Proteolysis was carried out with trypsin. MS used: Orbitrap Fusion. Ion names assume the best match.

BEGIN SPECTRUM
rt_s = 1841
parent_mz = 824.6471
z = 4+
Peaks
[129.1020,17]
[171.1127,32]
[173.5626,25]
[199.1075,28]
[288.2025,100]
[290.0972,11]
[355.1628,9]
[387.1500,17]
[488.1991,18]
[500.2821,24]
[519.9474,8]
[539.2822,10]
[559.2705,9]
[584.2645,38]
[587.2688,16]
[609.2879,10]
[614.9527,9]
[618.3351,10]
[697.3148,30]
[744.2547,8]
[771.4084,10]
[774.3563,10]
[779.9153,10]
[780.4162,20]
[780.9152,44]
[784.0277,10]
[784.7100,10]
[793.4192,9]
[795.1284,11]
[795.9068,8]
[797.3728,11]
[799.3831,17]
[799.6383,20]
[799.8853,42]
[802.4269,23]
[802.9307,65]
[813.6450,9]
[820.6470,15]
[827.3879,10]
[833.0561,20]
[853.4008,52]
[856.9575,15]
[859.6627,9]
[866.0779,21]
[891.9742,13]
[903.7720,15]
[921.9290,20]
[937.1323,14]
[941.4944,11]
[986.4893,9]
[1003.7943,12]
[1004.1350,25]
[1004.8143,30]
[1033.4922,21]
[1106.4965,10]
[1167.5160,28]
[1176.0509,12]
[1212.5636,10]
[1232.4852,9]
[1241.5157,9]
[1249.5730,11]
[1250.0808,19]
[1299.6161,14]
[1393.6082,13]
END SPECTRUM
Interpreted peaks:
* 288.2025 = y2
* 853.4008 = y15^2
* 799.8853 = y28^4 M+2
* 584.2645 = y10^2
* 171.1127 = a2
* 697.3148 = y12^2
* 199.1075 = b2
* 1167.5160 = y10
* 1004.1350 = y26^3
* 500.2821 = y4
* 866.0779 = y22^3
* 799.6383 = y28^4 M+1
* 921.9290 = y16^2
* 833.0561 = y21^3
* 488.1991 = b5
* 799.3831 = y28^4
* 387.1500 = int. PSSD
* 587.2688 = b6
* 903.7720 = y23^3
* 1393.6082 = y12
* 797.3728 = y6
* 290.0972 = int. SSD
* 539.2822 = int. PSKPE
* 784.0277 = y20^3
* 559.2705 = a6
* 614.9527 = y16^3
* 355.1628 = b4-H2O
Candidates, best first: {"TPSSDVLVFDYTKHPSKPEPSGEC[+57.0215]HPDLR": "near certain, 99%"}
Modifications: carbamidomethylation on C24 | Formula: C144H219N39O48S | Calculated monoisotopic mass: 3294.5615 Da | Precursor error: -0.7 ppm | Bonds covered: 15 of 28 | Neutral mass: 3294.559 Da | Order taken from the database: S4-D5, D10-K13, P15-K17, P18-E19, P20-E23, C24-H25, P26-D27, L28-R29